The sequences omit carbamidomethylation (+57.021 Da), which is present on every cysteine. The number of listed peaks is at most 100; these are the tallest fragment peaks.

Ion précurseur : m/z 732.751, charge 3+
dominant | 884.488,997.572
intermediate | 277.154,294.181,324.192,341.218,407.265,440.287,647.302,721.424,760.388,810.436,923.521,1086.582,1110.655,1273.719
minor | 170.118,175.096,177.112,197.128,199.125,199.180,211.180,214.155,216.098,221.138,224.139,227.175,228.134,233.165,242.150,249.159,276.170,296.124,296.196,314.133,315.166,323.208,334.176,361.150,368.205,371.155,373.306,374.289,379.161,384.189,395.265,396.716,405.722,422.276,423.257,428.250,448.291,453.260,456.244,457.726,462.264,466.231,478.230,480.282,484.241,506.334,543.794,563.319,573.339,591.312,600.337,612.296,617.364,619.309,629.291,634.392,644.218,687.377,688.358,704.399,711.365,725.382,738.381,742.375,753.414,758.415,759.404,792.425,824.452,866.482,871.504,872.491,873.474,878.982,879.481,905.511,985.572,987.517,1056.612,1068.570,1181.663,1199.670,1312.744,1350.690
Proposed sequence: QLVVPSEGLYLIYSQVLFK, probability 99%
Modified residues: none | Elemental formula: C106H166N22O28 | Calculated monoisotopic mass: 2195.2242 Da | Share of listed intensity explained: 73% | Cleavages seen: 14 of 18 | Protein: Tumor necrosis factor (TNF, P01375) | Neutral mass: 2195.231 Da
Annotated peaks:
- VP internal, 197.13
- LI-CO internal, 199.18
- a2, 214.16
- SQ internal, 216.10
- b2-H2O, 224.14
- LI internal, 227.18
- QV internal, 228.13
- b2, 242.15
- y2-H2O, 276.17
- y2-NH3, 277.15
- y2, 294.18
- PSE-H2O internal, 296.12
- VVP internal, 296.20
- PSE internal, 314.13
- SQV internal, 315.17
- b3-H2O, 323.21
- b3-NH3, 324.19
- GLY internal, 334.18
- b3, 341.22
- YSQ-H2O internal, 361.15
- PSEG internal, 371.16
- YSQ internal, 379.16
- y3, 407.27
- b4-H2O, 422.28
- b4-NH3, 423.26
- SQVL internal, 428.25
- b4, 440.29
- YSQV internal, 478.23
- PSEGL internal, 484.24
- y4, 506.33
- y5-NH3, 617.36
- y5, 634.39
- PSEGLY internal, 647.30
- y6-NH3, 704.40
- y6, 721.42
- b7, 753.41
- b8-H2O, 792.43
- b8, 810.44
- y7-H2O, 866.48
- y15++, 878.98
- y15++ iso1, 879.48
- y7, 884.49
- b9-H2O, 905.51
- b9, 923.52
- y8, 997.57
- b10-H2O, 1068.57
- b10, 1086.58
- y9, 1110.66
- b11-H2O, 1181.66
- b11, 1199.67
- y10, 1273.72
- b12, 1312.74

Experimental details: The sample derives from Homo sapiens. Recorded for this sample: strain: A549; material: cells; treatment: TNF-alpha; extract: FLAG-TNF receptor complex pull-down, in-gel digestion; method: SILAC labelling; fraction: 8. Fragmentation = HCD.